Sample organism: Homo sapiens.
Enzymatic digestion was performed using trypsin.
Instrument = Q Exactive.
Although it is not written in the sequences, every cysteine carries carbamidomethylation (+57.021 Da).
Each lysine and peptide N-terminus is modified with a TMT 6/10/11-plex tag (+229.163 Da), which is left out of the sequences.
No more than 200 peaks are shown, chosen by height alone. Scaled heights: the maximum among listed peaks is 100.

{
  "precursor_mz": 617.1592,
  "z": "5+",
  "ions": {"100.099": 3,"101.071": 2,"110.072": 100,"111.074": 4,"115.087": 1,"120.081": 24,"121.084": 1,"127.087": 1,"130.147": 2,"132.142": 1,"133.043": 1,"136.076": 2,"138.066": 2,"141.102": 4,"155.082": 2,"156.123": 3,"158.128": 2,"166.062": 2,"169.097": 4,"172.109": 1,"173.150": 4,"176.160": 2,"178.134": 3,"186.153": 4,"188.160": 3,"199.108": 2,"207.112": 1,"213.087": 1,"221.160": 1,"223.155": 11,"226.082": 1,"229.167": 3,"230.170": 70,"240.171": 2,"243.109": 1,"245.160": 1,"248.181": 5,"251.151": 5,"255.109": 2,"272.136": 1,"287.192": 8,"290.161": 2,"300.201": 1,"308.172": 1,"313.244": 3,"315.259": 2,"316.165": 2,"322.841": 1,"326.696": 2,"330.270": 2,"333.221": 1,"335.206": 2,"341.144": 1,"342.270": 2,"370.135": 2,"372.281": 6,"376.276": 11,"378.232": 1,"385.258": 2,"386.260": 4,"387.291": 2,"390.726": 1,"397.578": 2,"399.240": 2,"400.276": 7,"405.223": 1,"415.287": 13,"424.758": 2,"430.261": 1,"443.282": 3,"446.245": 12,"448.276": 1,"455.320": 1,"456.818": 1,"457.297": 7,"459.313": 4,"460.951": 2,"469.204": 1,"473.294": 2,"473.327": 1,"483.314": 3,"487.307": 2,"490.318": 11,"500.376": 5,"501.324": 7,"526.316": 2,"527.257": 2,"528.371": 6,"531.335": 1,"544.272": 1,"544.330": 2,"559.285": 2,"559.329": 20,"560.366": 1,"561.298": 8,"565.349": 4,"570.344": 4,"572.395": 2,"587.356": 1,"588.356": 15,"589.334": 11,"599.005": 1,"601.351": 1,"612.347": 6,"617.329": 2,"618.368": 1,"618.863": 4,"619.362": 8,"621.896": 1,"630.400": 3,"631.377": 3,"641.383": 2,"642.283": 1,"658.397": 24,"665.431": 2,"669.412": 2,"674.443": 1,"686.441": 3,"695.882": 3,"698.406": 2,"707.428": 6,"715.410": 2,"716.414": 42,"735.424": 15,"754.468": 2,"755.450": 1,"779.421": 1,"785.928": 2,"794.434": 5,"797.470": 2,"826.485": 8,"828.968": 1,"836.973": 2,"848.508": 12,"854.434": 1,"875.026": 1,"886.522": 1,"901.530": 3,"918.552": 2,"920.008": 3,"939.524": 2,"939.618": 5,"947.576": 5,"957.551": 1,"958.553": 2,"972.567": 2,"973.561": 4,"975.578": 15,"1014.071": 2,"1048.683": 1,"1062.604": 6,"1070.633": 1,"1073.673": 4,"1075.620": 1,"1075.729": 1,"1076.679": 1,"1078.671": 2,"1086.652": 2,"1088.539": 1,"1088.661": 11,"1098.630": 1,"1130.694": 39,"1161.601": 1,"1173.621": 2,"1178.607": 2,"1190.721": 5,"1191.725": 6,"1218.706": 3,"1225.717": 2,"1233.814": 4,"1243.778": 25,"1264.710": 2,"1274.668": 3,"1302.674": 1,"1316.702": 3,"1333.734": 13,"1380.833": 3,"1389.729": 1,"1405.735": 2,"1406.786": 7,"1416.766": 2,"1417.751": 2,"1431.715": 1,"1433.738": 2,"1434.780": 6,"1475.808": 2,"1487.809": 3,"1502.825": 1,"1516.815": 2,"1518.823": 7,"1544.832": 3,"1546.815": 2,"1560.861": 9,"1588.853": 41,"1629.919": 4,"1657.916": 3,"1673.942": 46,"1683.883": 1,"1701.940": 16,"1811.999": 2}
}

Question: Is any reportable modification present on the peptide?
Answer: Modifications to report: none.

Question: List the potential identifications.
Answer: GITSFLVDRDTPGLHIGKPENK
Estimated probability: 99%
Runners-up: n/a

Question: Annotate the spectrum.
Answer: y1 (376.276); y2 (490.318); y3 (619.362); y4 (716.414); y5 (1073.673); y6 (1130.694); y7 (1243.778); y8 (1380.833); y8+++ (460.951); y12++ (875.026); b1 (287.192); b2 (400.276); b3 (501.324); b4 (588.356); b5 (735.424); b6 (848.508); b7 (947.576); b8 (1062.604); b9 (1218.706); b10 (1333.734); b11 (1434.780); b13 (1588.853); b14 (1701.940); b15++ (920.008); y2-NH3 (473.294); y3-H2O (601.351); y4-H2O (698.406); b3-H2O (483.314); b4-H2O (570.344); b10-NH3 (1316.702); b11-H2O (1416.766); b11-NH3 (1417.751); b13-H2O++ (785.928); a2 (372.281); a3 (473.327); a5 (707.428); a11 (1406.786); a13 (1560.861); a14 (1673.942); int(PG-CO) (127.087); int(PG) (155.082); int(TP) (199.108); int(LH-CO) (223.155); int(LH) (251.151); int(DR) (272.136); int(GLH) (308.172); int(PEN) (341.144); int(GK-CO) (387.291); int(PGLH) (405.223); int(GK) (415.287); int(KP) (455.320); int(IGK) (528.371); int(GKPE) (641.383); int(HIGK) (665.431); imm H (110.072); imm F (120.081); whole tag (230.170); reporter ion (130.147); imm H iso1 (111.074); imm F iso1 (121.084)

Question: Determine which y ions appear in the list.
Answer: y1, y2, y3, y4, y5, y6, y7, y8 and y12.

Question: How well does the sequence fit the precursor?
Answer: Using the theoretical m/z of 617.1591, one obtains an error of +0.2 ppm.

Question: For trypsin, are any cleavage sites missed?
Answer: The enzyme failed to cut after R9, giving a count of 1.